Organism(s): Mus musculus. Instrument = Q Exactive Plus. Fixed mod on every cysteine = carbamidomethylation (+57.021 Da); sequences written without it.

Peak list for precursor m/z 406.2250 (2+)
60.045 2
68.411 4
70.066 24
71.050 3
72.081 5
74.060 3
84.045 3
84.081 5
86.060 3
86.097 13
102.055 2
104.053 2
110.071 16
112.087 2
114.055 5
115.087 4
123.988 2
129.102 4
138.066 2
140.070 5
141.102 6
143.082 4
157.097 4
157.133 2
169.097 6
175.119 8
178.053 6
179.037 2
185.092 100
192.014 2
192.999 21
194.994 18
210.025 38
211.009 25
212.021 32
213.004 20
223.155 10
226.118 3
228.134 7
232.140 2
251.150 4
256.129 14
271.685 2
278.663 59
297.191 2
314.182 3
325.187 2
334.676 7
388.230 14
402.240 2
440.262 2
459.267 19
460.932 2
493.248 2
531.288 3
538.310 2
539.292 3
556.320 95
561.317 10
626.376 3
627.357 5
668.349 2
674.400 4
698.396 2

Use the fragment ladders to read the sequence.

The 2+ precursor ion, m/z 406.2250, has neutral mass 810.435 Da.

Reading from the C-terminal end, the y series starts at water plus a proton (19.018):
y1 175.119: +156.101 = R
y2 232.140: +57.021 = G
y? 388.230: +156.090 = a gap consistent with R, or G + V
y? 459.267: +71.037 = A
y? 556.320: +97.053 = P
y? 627.357: +71.037 = A
y? 698.396: +71.039 = A
Delta (MH+ - last y): 113.05 = A with the terminal +42.01

b ladder, starting at 1.007 for a proton, read from the N-terminus:
b1 114.055: +113.048 = A with the terminal +42.01
b2 185.092: +71.037 = A
b3 256.129: +71.037 = A

Together the steps give [Acetyl]-AAAPA<156.090>GR, with each open stretch written as its mass.

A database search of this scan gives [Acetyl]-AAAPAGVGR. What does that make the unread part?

GV accounts for the 156.090 gap (calc. 156.090).
Its calculated mass is 810.435 Da, and the precursor gives 810.435.

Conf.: confident
Explained peaks:
- b2+, 185.092
- y6+, 556.320
- y6++, 278.663
- Imm-P, 70.066
- y5+, 459.267
- y4+, 388.230
- b3+, 256.129
- y1+, 175.119
- a3+, 228.134
- internal AP, 169.097
- internal AP-CO, 141.102
- b1+, 114.055
- Imm-V, 72.081
- y7+, 627.357
- internal AA, 143.082
- internal AA-CO, 115.087
- a2+, 157.097
- y7++, 314.182
- y6-NH3+, 539.292
- a1+, 86.060
- internal PAG, 226.118
- internal PAGV, 325.187
- y2+, 232.140
- y8+, 698.396
- Imm-R-NH3, 112.087